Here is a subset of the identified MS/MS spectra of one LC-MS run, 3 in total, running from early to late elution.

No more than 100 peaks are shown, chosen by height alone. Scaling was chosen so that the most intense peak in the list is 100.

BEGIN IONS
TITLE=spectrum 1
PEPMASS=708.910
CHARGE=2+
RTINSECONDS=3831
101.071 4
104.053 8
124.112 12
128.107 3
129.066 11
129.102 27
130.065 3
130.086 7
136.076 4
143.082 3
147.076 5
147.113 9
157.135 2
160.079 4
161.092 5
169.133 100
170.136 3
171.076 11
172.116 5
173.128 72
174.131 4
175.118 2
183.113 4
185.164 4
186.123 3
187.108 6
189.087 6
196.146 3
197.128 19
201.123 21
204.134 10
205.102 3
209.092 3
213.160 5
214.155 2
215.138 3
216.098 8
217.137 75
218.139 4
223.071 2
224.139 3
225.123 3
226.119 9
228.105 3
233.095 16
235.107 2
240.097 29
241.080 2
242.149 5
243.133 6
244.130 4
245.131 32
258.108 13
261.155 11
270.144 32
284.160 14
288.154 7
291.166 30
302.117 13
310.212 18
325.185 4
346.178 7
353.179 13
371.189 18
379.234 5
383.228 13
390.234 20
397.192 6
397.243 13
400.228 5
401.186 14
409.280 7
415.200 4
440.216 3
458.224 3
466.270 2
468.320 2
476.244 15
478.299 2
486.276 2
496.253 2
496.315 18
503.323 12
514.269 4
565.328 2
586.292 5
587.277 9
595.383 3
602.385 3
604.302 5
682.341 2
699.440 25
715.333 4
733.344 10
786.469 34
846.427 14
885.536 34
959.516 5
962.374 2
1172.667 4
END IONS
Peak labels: y1 147.113; y2 204.134; y3 291.166; y4 390.234; y5 503.323; y6 602.385; y7 699.440; y8 786.469; y9 885.536; b2 245.131; b3 346.178; y1-H2O 129.102; y1-NH3 130.086; y2-H2O 186.123; y2-NH3 187.108; b4-H2O 415.200; b5-H2O 514.269; a2 217.137; internal-VSG-H2O 226.119; internal-VSG 244.130; internal-TSV-H2O 270.144; internal-VSP 284.160; internal-TSV 288.154; internal-PVI 310.212; internal-VVSP 383.228; internal-SPVI 397.243; internal-PVIV 409.280; internal-PVIVS 496.315; M immonium 104.053; a2 isotope 218.139
Proposed sequence: IMTSVVSPVIVSGK [very high, 99%]
Another precursor seems to contribute: SIEQLLEQSQNK (2+, m/z 708.87): b2 201.123; y2 261.155; b4 458.224; y4 476.244; y5 604.302; y6 733.344; y7 846.427; y8 959.516

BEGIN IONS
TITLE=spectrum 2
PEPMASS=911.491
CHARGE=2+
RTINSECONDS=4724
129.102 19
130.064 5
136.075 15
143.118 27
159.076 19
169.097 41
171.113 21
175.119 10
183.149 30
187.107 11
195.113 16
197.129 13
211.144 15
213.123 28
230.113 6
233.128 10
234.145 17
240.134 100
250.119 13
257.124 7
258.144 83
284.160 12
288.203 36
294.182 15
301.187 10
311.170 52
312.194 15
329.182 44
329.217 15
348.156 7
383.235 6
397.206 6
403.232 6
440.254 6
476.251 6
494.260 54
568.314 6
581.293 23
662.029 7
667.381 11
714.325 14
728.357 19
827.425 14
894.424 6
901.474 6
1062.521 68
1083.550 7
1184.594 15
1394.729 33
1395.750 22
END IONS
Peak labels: y2 234.145; y3 397.206; y4 494.260; y5 581.293; y6 728.357; y7 827.425; y9 1083.550; y10 1184.594; y12 1394.729; b2 187.107; b3 258.144; y1-H2O 129.102; y4-H2O 476.251; b2-H2O 169.097; b3-H2O 240.134; internal-AV-CO 143.118; internal-SA 159.076; internal-AV 171.113; internal-PL-CO 183.149; internal-PL 211.144; internal-TQ 230.113; internal-QQ 257.124; internal-SAVA 329.182; internal-SPY 348.156; Y immonium 136.075
Proposed sequence: VSAVAPLTQQVFSPYSK [high, 95%]

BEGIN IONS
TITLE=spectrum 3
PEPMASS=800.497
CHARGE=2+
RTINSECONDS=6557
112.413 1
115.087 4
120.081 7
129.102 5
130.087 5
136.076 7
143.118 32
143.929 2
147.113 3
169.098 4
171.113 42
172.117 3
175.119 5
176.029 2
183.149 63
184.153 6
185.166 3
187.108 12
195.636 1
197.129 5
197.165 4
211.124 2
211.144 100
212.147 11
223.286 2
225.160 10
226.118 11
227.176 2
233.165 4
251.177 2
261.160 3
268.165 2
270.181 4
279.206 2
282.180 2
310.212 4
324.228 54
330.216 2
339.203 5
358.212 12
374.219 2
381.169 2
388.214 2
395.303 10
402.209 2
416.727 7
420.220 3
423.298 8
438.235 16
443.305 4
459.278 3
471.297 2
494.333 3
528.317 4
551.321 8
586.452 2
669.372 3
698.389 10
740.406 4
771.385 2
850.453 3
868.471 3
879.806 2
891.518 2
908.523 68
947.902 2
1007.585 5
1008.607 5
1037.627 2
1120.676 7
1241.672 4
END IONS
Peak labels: y1 147.113; y4 438.235; y5 551.321; y6 698.389; y8 908.523; y9 1007.585; y10 1120.676; b2 171.113; b3 270.181; y1-H2O 129.102; y1-NH3 130.087; y4-H2O 420.220; a2 143.118; internal-VPL 310.212; internal-PLL 324.228; internal-PLF 358.212; internal-VPLL 423.298; internal-PLFI 471.297; internal-PLFIG 528.317; F immonium 120.081; b2 isotope 172.117
Proposed sequence: AVVPLLVPLFIGSFK [very high, 99%]

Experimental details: Sample source (organism): Priestia megaterium NBRC 15308 = ATCC 14581. Proteomic analysis of Priestia megaterium cells on a Q Exactive mass spectrometer. Sample conditions: strain: NBRC 15308 (ATCC 14581). Enzyme used for proteolysis: trypsin. The mass spectrometer was Q Exactive.